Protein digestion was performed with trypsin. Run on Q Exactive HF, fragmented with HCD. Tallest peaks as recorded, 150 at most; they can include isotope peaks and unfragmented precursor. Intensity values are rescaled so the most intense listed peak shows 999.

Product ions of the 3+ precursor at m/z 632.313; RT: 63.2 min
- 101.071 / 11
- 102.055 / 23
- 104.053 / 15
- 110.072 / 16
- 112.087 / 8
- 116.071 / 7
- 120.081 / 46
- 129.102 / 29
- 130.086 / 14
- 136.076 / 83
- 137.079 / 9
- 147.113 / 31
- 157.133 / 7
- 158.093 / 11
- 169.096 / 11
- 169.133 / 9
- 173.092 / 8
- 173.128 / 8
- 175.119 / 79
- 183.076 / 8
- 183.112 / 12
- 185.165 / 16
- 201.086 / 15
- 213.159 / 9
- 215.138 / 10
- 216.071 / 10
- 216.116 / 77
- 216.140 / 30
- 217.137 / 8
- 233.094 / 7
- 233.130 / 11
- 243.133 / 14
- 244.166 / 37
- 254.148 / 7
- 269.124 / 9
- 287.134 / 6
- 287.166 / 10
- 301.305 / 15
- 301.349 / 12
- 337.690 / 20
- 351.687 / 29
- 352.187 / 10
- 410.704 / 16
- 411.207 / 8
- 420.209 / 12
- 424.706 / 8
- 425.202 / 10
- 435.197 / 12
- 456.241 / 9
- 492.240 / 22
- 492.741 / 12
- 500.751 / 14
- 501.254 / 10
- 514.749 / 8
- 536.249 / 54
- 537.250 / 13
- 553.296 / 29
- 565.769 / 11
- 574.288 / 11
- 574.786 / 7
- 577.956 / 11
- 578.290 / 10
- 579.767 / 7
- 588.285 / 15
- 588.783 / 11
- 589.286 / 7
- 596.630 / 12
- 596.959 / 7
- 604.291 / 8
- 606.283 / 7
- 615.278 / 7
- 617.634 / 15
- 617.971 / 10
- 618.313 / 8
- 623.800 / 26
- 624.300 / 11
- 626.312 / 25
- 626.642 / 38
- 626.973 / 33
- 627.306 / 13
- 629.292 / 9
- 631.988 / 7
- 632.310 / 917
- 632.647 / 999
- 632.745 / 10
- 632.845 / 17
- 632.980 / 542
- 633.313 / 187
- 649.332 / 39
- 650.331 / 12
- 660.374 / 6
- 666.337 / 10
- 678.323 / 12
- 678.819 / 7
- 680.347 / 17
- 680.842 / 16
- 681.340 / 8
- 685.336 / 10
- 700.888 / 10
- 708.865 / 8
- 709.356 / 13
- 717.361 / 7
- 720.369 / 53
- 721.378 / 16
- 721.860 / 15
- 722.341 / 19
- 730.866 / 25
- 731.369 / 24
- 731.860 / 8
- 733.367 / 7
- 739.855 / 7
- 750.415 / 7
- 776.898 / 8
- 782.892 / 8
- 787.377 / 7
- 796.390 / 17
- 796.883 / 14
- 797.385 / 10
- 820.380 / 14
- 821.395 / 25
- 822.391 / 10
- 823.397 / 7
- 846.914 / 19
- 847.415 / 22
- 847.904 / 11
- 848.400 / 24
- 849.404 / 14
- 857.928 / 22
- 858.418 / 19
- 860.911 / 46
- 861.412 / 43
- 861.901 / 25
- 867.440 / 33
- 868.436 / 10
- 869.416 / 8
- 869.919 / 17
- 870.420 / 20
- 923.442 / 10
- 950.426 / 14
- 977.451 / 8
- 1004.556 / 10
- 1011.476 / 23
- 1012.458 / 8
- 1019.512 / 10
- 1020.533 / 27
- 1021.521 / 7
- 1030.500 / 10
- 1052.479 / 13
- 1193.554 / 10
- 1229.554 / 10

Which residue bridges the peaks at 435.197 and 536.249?
Taking the difference yields 101.052, in agreement with threonine (T), residue mass 101.048.

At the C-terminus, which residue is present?
R, that is, arginine.

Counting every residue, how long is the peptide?
Its length is 14 residues.

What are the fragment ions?
632.647 precursor³⁺ 13C, 632.310 precursor³⁺, 632.980 precursor³⁺ 13C2, 633.313 precursor³⁺ 13C3, 136.076 immonium Y, 175.119 y1, 536.249 y4, 720.369 y6, 860.911 b13²⁺, 120.081 immonium F, 861.412 b13²⁺ 13C, 649.332 y5, 626.642 precursor-NH3³⁺, 626.973 precursor-NH3³⁺ 13C, 867.440 y7, 351.687 b5²⁺, 623.800 b9²⁺, 730.866 b11²⁺, 626.312 precursor-H2O³⁺, 731.369 b11²⁺ 13C, 848.400 b6-NH3, 1011.476 b7-NH3, 102.055 immonium E, 847.415 b6-H2O, 857.928 y13-NH3²⁺, 680.347 b10²⁺, 796.390 b12²⁺, 721.378 y6 13C, 104.053 immonium M, 721.860 b11-H2O²⁺, 588.285 b8²⁺, 849.404 b6-NH3 13C, 537.250 y4 13C, 627.306 precursor-NH3³⁺ 13C2, 650.331 y5 13C, 435.197 y3, 624.300 b9²⁺ 13C, 233.130 a2, 588.783 b8²⁺ 13C, 577.956 y13³⁺, 158.093 y1-NH3, 578.290 y13³⁺ 13C, 352.187 b5²⁺ 13C, 1193.554 y9, 215.138 IT internal, 868.436 y7 13C, 685.336 b5-NH3, 287.166 b4²⁺, 1030.500 y8, 137.079 immonium Y 13C, 424.706 b6-NH3²⁺, 514.749 b7²⁺, 112.087 immonium R-NH3, 787.377 b12-H2O²⁺, 739.855 y11²⁺, 233.094 TM internal, 589.286 b8²⁺ 13C2, 579.767 b8-NH3²⁺, 287.134 y2-NH3

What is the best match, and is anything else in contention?
- YPRREYYFAITMER (99%)